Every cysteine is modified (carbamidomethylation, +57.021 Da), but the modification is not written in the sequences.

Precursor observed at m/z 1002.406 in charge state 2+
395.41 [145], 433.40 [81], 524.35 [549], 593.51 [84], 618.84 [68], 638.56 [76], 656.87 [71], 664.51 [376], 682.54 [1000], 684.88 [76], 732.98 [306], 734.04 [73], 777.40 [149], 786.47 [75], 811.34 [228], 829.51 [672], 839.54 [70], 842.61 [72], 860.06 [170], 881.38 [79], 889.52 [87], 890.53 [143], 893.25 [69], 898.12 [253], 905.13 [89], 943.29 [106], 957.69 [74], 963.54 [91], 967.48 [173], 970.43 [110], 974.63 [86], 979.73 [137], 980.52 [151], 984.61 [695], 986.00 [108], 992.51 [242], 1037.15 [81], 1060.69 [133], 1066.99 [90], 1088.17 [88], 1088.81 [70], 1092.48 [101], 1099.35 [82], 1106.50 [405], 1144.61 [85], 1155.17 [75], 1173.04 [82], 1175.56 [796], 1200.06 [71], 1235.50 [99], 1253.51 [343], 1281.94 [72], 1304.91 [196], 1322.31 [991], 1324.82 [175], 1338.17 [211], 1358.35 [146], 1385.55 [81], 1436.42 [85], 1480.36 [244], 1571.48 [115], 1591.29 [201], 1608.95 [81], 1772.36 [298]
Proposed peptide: no confident match

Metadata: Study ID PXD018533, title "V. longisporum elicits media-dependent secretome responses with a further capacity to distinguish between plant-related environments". This one is from Verticillium longisporum. Conditions of this sample: strain: Vl43; material: culture supernatant (exoproteome); medium: simulated xylem medium; time: 4 days in test medium after 4 days pre-culture. Protein cleavage by trypsin. How were the spectra acquired? On LTQ Orbitrap Velos, using CID. Expect fragment mass errors of up to 0.5 m/z.